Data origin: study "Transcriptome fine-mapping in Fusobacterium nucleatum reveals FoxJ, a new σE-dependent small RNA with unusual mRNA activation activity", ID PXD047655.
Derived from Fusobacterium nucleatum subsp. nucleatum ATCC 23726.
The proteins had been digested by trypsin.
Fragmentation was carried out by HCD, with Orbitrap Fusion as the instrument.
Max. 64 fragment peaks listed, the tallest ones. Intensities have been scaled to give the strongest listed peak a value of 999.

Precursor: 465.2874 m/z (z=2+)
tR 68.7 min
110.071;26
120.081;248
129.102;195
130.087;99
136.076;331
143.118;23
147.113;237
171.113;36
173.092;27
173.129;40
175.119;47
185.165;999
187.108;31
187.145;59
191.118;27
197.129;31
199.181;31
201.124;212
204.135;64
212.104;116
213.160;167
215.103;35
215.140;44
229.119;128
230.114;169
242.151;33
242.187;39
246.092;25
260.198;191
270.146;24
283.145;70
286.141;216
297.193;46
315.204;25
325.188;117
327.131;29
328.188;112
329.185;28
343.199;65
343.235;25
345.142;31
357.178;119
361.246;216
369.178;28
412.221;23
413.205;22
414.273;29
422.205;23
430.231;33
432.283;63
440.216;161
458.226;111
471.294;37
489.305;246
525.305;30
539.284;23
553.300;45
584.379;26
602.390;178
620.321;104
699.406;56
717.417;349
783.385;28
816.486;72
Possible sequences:
- LVDIGATLK (0.99)
PTMs: none
Theoretical neutral mass: 928.5593 Da
Bond coverage: 8 of 8
Organism: Fusobacterium nucleatum
Measured neutral mass: 928.560 Da
Order taken from the database: none
Peak labels:
ion	m/z
a2	185.17
y7	717.42
y5	489.31
y1	147.11
DIG internal	286.14
y3	361.25
DI-CO internal	201.12
y1-H2O	129.10
y2	260.20
y6	602.39
GAT internal	230.11
b2	213.16
DI internal	229.12
DIGA internal	357.18
GAT-H2O internal	212.10
b3	328.19
y1-NH3	130.09
y8	816.49
IGAT internal	343.20
y4	432.28
TL-CO internal	187.15
y7-H2O	699.41
TL internal	215.14
y2-H2O	242.19
y5-H2O	471.29
IG internal	171.11
VD internal	215.10
IGA internal	242.15
TL-H2O internal	197.13
VD-CO internal	187.11
y4-H2O	414.27
AT internal	173.09
y6-H2O	584.38
y3-H2O	343.24
IG-CO internal	143.12